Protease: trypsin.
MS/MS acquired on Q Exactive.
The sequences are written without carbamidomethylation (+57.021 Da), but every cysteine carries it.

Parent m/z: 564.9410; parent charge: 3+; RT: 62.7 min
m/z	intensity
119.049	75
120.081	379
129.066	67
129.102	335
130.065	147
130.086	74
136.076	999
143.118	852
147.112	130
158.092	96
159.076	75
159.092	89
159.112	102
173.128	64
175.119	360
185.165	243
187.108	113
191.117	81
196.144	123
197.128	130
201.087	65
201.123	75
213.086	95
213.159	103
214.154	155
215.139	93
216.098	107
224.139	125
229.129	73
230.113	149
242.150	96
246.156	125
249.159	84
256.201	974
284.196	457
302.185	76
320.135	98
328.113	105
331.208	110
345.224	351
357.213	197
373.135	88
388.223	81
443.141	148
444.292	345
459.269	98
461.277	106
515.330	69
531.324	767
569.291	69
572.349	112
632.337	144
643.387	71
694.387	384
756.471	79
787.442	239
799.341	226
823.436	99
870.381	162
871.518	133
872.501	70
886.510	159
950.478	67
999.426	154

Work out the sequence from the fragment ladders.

The precursor m/z of 564.9410 at charge 3+ translates to a neutral mass of 1691.801 Da.

The y series is read from the C-terminus and starts from water plus a proton (19.018):
y1 175.119: +156.101 = R
y2 246.156: +71.037 = A
y3 345.224: +99.068 = V
y4 444.292: +99.068 = V
y5 531.324: +87.032 = S
y6 694.387: +163.063 = Y
y7 823.436: +129.049 = E
Taking the last y ion from MH+ leaves 869.37 = a gap, left open

The b series goes from the N-terminus, and its starting value is a proton (1.007):
b? 357.213: +356.206 = a gap, left open
b? 569.291: +212.078 = possibly D + P (order not shown)
b? 799.341: +230.050 = tentatively D + D
b? 870.381: +71.040 = A
b? 999.426: +129.045 = E

Combined: {356.206}{212.078}{230.050}AEYSVVAR. These steps give only the mass of each gap.

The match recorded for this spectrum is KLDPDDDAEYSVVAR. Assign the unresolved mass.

KLD weighs 356.206, for the gap of 356.206.
PD weighs 212.080, for the gap of 212.078.
DD weighs 230.054, for the gap of 230.050.
Calculated mass 1691.800 Da; observed 1691.801 Da.

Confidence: 99%
Fragment annotation: {"175.119": "y1", "246.156": "y2", "345.224": "y3", "444.292": "y4", "531.324": "y5", "694.387": "y6", "823.436": "y7", "357.213": "b3", "569.291": "b5", "799.341": "b7", "870.381": "b8", "999.426": "b9", "158.092": "y1-17", "229.129": "y2-17", "328.113": "internal DPD", "443.141": "internal DPDD", "136.076": "immonium Y"}